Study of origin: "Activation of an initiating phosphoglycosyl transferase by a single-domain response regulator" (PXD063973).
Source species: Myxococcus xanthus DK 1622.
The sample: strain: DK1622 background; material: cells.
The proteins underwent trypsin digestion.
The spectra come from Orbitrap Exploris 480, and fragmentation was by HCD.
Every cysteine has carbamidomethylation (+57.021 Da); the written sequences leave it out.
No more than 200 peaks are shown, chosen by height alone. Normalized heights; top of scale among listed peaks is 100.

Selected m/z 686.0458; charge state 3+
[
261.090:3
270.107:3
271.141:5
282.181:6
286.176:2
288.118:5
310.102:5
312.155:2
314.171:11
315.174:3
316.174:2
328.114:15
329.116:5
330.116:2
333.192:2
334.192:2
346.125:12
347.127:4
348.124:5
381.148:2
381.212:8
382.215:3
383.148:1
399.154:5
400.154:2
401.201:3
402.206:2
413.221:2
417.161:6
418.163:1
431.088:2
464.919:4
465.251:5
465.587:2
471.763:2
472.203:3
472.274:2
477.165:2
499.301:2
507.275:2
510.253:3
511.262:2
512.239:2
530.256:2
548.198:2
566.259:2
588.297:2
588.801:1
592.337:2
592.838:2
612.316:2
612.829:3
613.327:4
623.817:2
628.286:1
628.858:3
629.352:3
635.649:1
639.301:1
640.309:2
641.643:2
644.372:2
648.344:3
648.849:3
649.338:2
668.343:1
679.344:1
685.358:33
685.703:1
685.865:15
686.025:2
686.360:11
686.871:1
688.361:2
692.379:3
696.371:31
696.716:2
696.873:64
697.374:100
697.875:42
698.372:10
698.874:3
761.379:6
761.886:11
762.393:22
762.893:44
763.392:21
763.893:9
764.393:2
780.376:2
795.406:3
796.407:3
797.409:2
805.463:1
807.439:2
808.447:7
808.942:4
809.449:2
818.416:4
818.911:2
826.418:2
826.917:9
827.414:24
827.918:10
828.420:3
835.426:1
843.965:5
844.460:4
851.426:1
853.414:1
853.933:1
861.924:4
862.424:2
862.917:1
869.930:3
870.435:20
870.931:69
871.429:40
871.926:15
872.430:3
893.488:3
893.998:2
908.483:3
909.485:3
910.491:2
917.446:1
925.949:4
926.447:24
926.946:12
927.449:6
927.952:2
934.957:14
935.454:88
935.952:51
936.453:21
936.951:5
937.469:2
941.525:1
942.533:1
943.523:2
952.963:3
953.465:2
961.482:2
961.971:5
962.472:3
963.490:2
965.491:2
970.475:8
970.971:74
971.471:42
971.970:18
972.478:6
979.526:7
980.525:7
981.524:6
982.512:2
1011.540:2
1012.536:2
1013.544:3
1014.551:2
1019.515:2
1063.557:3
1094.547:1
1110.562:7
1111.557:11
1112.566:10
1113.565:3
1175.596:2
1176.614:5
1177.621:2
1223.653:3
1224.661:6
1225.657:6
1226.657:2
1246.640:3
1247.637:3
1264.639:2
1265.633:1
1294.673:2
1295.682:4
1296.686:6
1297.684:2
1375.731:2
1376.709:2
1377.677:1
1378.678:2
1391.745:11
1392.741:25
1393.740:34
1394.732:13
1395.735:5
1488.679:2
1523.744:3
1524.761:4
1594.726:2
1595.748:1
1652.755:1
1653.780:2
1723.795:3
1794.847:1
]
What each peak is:
m/z 644.372: y6
m/z 807.439: y7
m/z 1063.557: y9
m/z 808.447: y14(2+)
m/z 843.965: y15(2+)
m/z 271.141: b3
m/z 835.426: b16(2+)
m/z 629.352: y11-H2O(2+)
m/z 762.393: b15-NH3(2+)
m/z 826.917: b16-NH3(2+)
m/z 844.460: y15(2+) isotope
Best candidate: GNVVAPDKVIQQYGAEVLR [0.90]
Elemental formula: C91H150N26O28
Calculated mass: 2055.1113 Da
Matched intensity: 4%
Bonds covered: 7 of 18
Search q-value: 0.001
Precursor neutral mass: 2055.116 Da
Residues the ladder does not order: G1-V3, P6-I10, G14-E16, V17-R19